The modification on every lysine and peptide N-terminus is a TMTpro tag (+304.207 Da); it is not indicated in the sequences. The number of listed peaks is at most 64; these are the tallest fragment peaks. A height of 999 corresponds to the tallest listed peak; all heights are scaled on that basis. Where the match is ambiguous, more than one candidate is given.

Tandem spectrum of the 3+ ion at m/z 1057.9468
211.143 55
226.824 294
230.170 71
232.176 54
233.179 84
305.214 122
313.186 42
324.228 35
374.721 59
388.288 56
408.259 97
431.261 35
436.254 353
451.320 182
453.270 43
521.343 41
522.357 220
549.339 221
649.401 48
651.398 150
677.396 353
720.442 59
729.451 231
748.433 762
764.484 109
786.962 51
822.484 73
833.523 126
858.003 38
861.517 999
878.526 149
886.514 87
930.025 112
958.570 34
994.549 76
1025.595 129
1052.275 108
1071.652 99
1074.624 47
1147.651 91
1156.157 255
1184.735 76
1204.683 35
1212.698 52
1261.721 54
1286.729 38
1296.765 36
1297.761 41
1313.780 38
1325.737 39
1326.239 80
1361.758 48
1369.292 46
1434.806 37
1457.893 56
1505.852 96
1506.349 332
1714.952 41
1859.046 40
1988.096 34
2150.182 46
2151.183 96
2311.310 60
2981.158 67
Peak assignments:
  451.320 y1
  522.357 y2
  651.398 y3
  764.484 y4
  878.526 y5
  1025.595 y6
  1457.893 y7
  729.451 y7²⁺
  786.962 y8²⁺
  822.484 y9²⁺
  858.003 y10²⁺
  886.514 y11²⁺
  1859.046 y12
  930.025 y12²⁺
  1988.096 y13
  994.549 y13²⁺
  2311.310 y16
  1156.157 y16²⁺
  1212.698 y17²⁺
  436.254 b1
  549.339 b2
  677.396 b3
  748.433 b4
  861.517 b5
  958.570 b6
  1071.652 b7
  1184.735 b8
  1313.780 b9
  1147.651 b16²⁺
  1204.683 b17²⁺
  1325.737 b19²⁺
  720.442 y7-H2O²⁺
  1296.765 b9-NH3
  408.259 a1
  521.343 a2
  649.401 a3
  833.523 a5
  1052.275 p-NH3³⁺
  211.143 int. LP
  313.186 int. LQA
  324.228 int. LPL
  453.270 int. PLIE
  305.214 intact tag
  1297.761 b9-NH3 iso1
  1326.239 b19²⁺ iso1
Potential peptides: {"MLQALPLIESGAADKFNLEAK": "99%"}
Modifications: only the fixed ones; Molecular formula: C125[13C]21H242N28[15N]6O40S; Calculated monoisotopic mass: 3170.8195 Da; Precursor mass error: -0.3 ppm; Intensity explained: 79%; Cleavages seen: 20 of 20; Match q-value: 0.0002; Protein match: Asparaginase (Bd2485, Q6MKB9); Position in protein: 81-101

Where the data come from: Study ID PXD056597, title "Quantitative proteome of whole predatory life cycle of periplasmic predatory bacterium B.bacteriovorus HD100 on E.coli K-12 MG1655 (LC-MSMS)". The material is from Bdellovibrio bacteriovorus HD100. Proteins were proteolysed with trypsin. The mass spectrometer was Orbitrap Fusion Lumos.